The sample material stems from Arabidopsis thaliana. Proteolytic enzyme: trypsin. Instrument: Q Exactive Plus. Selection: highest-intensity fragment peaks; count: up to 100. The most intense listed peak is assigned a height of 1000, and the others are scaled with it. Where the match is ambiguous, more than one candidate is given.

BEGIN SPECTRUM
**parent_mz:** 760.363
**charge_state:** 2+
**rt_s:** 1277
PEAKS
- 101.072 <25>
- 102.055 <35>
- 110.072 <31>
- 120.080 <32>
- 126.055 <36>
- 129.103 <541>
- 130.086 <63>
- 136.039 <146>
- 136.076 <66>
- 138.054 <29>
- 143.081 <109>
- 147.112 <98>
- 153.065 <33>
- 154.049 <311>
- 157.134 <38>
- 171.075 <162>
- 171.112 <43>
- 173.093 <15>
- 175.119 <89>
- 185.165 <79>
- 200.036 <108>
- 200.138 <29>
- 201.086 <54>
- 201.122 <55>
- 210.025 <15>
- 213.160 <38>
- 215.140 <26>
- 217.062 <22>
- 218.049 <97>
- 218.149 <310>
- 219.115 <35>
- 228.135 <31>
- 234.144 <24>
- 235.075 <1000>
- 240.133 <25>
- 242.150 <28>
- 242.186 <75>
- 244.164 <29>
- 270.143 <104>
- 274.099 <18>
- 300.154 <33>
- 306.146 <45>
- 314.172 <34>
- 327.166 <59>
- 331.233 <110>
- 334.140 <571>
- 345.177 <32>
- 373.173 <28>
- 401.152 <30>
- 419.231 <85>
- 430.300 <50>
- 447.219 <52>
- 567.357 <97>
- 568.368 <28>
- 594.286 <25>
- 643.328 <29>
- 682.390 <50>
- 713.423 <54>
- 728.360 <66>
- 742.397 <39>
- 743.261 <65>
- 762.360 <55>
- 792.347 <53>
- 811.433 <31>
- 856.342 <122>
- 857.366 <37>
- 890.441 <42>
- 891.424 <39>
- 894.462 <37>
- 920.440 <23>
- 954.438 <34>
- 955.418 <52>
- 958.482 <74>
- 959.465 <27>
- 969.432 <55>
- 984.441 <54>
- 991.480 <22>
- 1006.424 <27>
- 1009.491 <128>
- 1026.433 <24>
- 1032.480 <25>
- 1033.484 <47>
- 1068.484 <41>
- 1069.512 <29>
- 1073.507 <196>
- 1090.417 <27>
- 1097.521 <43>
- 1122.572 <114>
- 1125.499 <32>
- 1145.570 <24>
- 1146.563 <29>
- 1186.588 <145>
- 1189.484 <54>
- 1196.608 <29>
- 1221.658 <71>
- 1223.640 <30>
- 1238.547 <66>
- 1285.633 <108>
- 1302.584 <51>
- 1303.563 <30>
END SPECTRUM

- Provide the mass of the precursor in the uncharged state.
  Take the m/z, subtract 1.00728, multiply what remains by 2, and you get 1518.711 Da.

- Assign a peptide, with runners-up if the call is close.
  SM(+15.99)VIDM(+15.99)EDHVLKA, 99%

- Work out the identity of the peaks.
  imm(E): 102.055
imm(H): 110.072
b2-CH4SO: 171.075
y2-H2O: 200.138
y2-NH3: 201.122
b2-H2O: 217.062
y2: 218.149
b2: 235.075
b3-CH4SO: 270.143
a3: 306.146
y3: 331.233
b3: 334.140
a4: 419.231
y4: 430.300
b4: 447.219
y5: 567.357
y11++: 643.328
y6: 682.390
precursor-CH4SO++: 728.360
y7: 811.433
y8-CH4SO: 894.462
y8: 958.482
y9-CH4SO: 1009.491
y9: 1073.507
b9: 1090.417
y10-CH4SO: 1122.572
y10: 1186.588
b10: 1189.484
y11: 1285.633
b11: 1302.584

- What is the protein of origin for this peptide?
  Major latex protein, putative (Q8L942), residues 140 to 152 (shared; other genes: 5).

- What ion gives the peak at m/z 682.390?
  m/z 682.390 represents y6, namely the last 6 residues (DHVLKA), charge 1+.

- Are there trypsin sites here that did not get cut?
  Missed cleavages: 1; C-terminal to K12.